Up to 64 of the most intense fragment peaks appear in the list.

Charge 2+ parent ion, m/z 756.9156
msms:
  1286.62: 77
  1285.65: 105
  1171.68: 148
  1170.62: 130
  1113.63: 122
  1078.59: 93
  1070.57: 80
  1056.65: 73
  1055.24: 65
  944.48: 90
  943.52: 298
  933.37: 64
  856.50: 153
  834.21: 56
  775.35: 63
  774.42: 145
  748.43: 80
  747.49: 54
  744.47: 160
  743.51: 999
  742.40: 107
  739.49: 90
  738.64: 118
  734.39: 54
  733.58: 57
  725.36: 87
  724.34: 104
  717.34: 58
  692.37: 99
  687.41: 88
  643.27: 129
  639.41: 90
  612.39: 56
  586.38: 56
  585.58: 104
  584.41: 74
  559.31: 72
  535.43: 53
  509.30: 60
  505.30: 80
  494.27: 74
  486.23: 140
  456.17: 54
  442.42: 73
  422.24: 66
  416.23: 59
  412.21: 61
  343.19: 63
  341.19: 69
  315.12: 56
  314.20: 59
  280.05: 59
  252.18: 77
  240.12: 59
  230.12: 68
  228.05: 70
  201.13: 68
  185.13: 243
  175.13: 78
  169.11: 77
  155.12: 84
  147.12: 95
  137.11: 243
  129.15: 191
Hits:
#1 GAVDGGLSIPHSTK[+8.0142]R[+10.0083], almost certain, 99%
Mods: a heavy SILAC label on K14 and a heavy SILAC label on R15; Molecular formula: C51[13C]12H107N15[15N]6O21; Monoisotopic mass: 1511.8175 Da; Matched intensity: 46%; Backbone bonds with an ion: 11 of 14; Source protein: Large ribosomal subunit protein uL18 (RPL5, P46777); Position in protein: 165-179; Observed mass: 1511.817 Da; Order not shown by the fragments: G1-A2, P10-H11, T13-K14
Ions assigned: y6 743.51 | y8 943.52 | y1 185.13 | b2 129.15 | y6 isotope 744.47 | y7 856.50 | y11 1170.62 | y12(2+) 643.27 | y10 1113.63 | a9 742.40 | y12 1285.65 | y8 isotope 944.48 | y12 isotope 1286.62 | y9 1056.65 | b3 228.05 | y3 422.24 | b4 343.19 | y4 509.30

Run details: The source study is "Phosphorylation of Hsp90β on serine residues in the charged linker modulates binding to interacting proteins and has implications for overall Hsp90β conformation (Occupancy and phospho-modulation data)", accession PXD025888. Sample from Homo sapiens. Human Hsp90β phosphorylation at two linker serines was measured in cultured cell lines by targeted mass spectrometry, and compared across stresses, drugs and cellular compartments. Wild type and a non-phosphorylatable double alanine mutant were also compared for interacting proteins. Instrument for these spectra: Orbitrap Fusion. MS2 resolution: low (0.5 m/z tolerance).